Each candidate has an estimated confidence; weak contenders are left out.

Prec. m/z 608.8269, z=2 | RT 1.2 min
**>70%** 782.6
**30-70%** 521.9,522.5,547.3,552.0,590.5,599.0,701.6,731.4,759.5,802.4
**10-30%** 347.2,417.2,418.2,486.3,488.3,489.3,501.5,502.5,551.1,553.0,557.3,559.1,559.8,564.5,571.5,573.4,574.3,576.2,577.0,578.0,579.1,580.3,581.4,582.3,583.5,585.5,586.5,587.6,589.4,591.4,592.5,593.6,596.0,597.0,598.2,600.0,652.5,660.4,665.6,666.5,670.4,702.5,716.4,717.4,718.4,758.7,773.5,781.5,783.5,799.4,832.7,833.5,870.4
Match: TSLLAAIEAGDR
P(correct): 90%
Molecular formula: C51H89N15O19 | Mass error: -5.5 ppm | Explained intensity: 17% | Bond coverage: 6 of 11 | Residues the ladder does not order: T1-L4, G10-R12
Ion assignments: y3 = 347.2, y4 = 418.2, b5 = 486.3, y5 = 547.3, b6 = 557.3, y6 = 660.4, b7 = 670.4, y7 = 731.4, b8 = 799.4, y8 = 802.4, b9 = 870.4

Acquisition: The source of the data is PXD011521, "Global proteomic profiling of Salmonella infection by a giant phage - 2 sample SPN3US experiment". For digestion, trypsin was used. Instrument of acquisition: LTQ Orbitrap Velos. Fragment tolerance: 0.5 m/z.